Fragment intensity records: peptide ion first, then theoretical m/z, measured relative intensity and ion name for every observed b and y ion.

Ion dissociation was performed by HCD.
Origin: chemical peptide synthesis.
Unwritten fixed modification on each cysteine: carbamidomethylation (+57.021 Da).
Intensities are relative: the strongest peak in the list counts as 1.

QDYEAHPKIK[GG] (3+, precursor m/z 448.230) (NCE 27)
244.093:0.060 b2
261.156:0.130 y1
300.197:0.140 y4 2+
368.727:0.150 y5 2+
372.651:0.030 b6 2+
374.240:0.120 y2
404.245:0.120 y6 2+
407.156:0.020 b3
468.767:0.260 y7 2+
502.335:0.050 y3
536.199:0.020 b4
541.767:0.050 b9 2+
550.298:0.430 y8 2+
599.388:1.000 y4
607.812:0.300 y9 2+
736.446:0.060 y5
744.295:0.020 b6
807.484:0.040 y6

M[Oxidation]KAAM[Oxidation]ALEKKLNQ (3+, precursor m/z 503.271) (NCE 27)
147.076:0.621 y1
261.119:0.138 y2
276.138:0.276 b2
283.127:0.138 b5 2+
315.700:0.103 y5 2+
318.646:0.310 b6 2+
347.175:0.103 b3
375.188:0.069 b7 2+
380.222:0.069 y6 2+
418.212:0.034 b4
436.764:0.103 y7 2+
472.282:0.069 y8 2+
502.298:0.103 y4
545.800:0.069 y9 2+
565.247:0.069 b5
567.804:0.034 b10 2+
581.318:0.276 y10 2+
616.837:1.000 y11 2+
624.346:0.103 b11 2+
630.393:0.172 y5
636.284:0.310 b6
680.884:0.172 y12 2+
681.368:0.345 b12 2+
759.436:0.276 y6
872.520:0.069 y7

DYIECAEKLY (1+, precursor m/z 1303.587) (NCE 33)
279.098:1.000 b2
295.165:0.100 y2
392.182:0.860 b3
423.260:0.530 y3
521.224:0.640 b4
552.303:0.180 y4
623.340:0.100 y5
681.255:0.260 b5
752.292:0.390 b6
783.371:0.160 y6
881.335:0.230 b7
912.413:0.070 y7
1009.430:0.060 b8
1025.497:0.040 y8
1122.514:0.600 b9
1188.561:0.040 y9

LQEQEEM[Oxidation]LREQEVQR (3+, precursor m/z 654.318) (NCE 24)
242.150:0.273 b2
371.193:0.045 b3
472.749:0.023 y7 2+
529.291:0.023 y8 2+
602.809:0.034 y9 2+
667.330:0.091 y10 2+
731.851:0.125 y11 2+
795.881:0.205 y12 2+
860.402:1.000 y13 2+
924.431:0.057 y14 2+

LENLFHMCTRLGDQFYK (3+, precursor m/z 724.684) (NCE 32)
147.113:0.360 y1
243.134:0.670 b2
310.176:0.370 y2
357.177:0.800 b3
457.245:0.100 y3
470.261:0.180 b4
585.303:0.290 y4
617.329:0.060 b5
644.311:0.490 y10 2+
700.330:0.030 y5
709.831:0.390 y11 2+
754.388:0.070 b6
757.352:0.090 y6
778.361:1.000 y12 2+
794.374:0.270 b13 2+
851.895:0.940 y13 2+
858.403:0.400 b14 2+
870.436:0.060 y7
908.437:0.260 y14 2+
931.937:0.270 b15 2+
965.459:0.530 y15 2+
1013.469:0.060 b16 2+
1026.537:0.020 y8
1029.980:0.140 y16 2+
1127.584:0.030 y9
1418.656:0.100 y11

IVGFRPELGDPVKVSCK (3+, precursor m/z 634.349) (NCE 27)
147.113:0.100 y1
213.160:0.140 b2
270.181:0.020 b3
307.143:0.020 y2
311.173:0.030 y5 2+
394.175:0.030 y3
400.227:0.020 b7 2+
409.234:0.420 y7 2+
466.747:0.020 y8 2+
493.244:0.080 y4
542.793:0.010 b10 2+
551.800:0.030 y10 2+
591.319:0.020 b11 2+
621.339:0.110 y5
720.407:0.020 y6
797.951:0.020 b15 2+
799.446:0.050 b7
816.432:0.040 y14 2+
817.460:0.120 y7
844.943:1.000 y15 2+
894.477:0.320 y16 2+
932.487:0.020 y8
969.552:0.020 b9
1084.579:0.260 b10
1280.700:0.020 b12

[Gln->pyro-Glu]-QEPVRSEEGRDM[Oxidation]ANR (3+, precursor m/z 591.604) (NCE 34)
175.119:0.430 y1
241.082:0.190 b2
289.162:0.090 y2
338.135:0.170 b3
340.672:0.030 b6 2+
360.199:0.300 y3
418.196:1.000 y7 2+
437.203:0.050 b4
482.717:0.330 y8 2+
507.234:0.210 y4
547.238:0.110 y9 2+
576.276:0.320 b10 2+
590.754:0.330 y10 2+
593.304:0.170 b5
622.261:0.120 y5
633.789:0.650 b11 2+
680.336:0.060 b6
707.307:0.060 b12 2+
742.825:0.040 b13 2+
799.847:0.210 b14 2+
809.379:0.540 b7
938.421:0.730 b8
995.443:0.040 b9

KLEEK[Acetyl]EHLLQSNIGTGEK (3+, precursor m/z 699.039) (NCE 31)
147.113:0.154 y1
276.155:0.092 y2
333.177:0.123 y3
434.225:0.123 y4
468.743:1.000 b7 2+
491.246:0.369 y5
525.285:0.492 b8 2+
581.827:0.169 b9 2+
645.856:0.123 b10 2+
746.394:0.108 b12 2+
798.423:0.215 y14 2+
799.420:0.200 b6
805.405:0.585 y8
927.466:0.877 y16 2+
933.464:0.569 y9
936.479:0.169 b7
984.008:0.739 y17 2+
1046.548:0.569 y10

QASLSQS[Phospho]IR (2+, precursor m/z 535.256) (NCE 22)
175.119:0.210 y1
200.103:0.270 b2
287.135:0.040 b3
288.203:0.150 y2
335.650:0.030 y5 2+
392.192:0.110 y6 2+
400.219:0.040 b4
435.708:0.180 y7 2+
455.201:0.240 y3
471.226:0.080 y8 2+
583.260:0.160 y4
670.292:1.000 y5
783.376:0.140 y6
870.408:0.550 y7
941.445:0.060 y8

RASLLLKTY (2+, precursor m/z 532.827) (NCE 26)
182.081:0.070 y1
283.129:0.550 y2
391.766:0.070 b7 2+
411.224:0.140 y3
442.290:0.810 b8 2+
541.346:0.230 b5
637.392:0.020 y5
654.430:0.830 b6
782.525:1.000 b7
883.572:0.010 b8

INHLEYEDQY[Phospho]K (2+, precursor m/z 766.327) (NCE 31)
147.113:0.110 y1
228.134:0.050 b2
365.193:0.700 b3
390.142:0.330 y2
478.277:0.170 b4
518.201:0.190 y3
607.320:0.170 b5
633.228:0.230 y4
652.763:1.000 y9 2+
693.274:0.040 b10 2+
709.785:0.340 y10 2+
762.271:0.140 y5
770.383:0.050 b6
899.426:0.060 b7
925.334:0.400 y6
1014.453:0.090 b8
1054.376:0.510 y7
1142.511:0.070 b9
1167.461:0.590 y8
1304.520:0.120 y9
1385.541:0.050 b10